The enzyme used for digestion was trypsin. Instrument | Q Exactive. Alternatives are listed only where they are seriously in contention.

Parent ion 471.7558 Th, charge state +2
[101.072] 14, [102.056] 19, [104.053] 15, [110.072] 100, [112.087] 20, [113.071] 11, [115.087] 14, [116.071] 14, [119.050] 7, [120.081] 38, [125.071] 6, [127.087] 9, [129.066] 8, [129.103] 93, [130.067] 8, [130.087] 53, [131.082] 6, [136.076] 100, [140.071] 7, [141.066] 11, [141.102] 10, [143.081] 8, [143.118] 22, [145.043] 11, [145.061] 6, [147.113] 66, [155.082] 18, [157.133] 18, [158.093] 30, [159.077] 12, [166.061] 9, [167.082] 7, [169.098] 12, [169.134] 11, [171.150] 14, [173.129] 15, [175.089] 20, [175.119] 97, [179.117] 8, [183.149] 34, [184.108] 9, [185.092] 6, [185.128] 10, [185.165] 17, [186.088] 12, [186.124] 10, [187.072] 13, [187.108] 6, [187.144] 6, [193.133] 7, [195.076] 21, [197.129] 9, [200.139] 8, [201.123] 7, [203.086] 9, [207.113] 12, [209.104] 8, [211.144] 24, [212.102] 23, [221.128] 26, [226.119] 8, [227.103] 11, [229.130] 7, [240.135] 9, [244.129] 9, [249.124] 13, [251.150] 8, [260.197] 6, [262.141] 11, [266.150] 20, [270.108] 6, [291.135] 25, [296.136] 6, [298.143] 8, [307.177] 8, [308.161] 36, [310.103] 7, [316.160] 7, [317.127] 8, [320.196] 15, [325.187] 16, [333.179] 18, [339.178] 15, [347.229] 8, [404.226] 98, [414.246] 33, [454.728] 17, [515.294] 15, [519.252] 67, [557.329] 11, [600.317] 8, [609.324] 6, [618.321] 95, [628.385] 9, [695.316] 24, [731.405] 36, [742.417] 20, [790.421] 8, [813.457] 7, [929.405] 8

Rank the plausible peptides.
NPLVDAGTR
Assignment confidence: 0.99

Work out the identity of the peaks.
112.087 → Imm-R-NH3
158.093 → y1-NH3
175.119 → y1
184.108 → a2
195.076 → b2-NH3
212.102 → b2
307.177 → b3-H2O
308.161 → b3-NH3
316.160 → y3-NH3
325.187 → b3
404.226 → y4
519.252 → y5
618.321 → y6
731.405 → y7

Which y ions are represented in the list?
y1, y4, y5, y6 and y7.

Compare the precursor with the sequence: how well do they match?
The deviation from the calculated m/z of 471.7538 is +4.2 ppm.

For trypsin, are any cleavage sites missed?
Zero.

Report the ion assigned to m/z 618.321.
At m/z 618.321 the ion is y6, which denotes the last 6 residues (VDAGTR), charge 1+.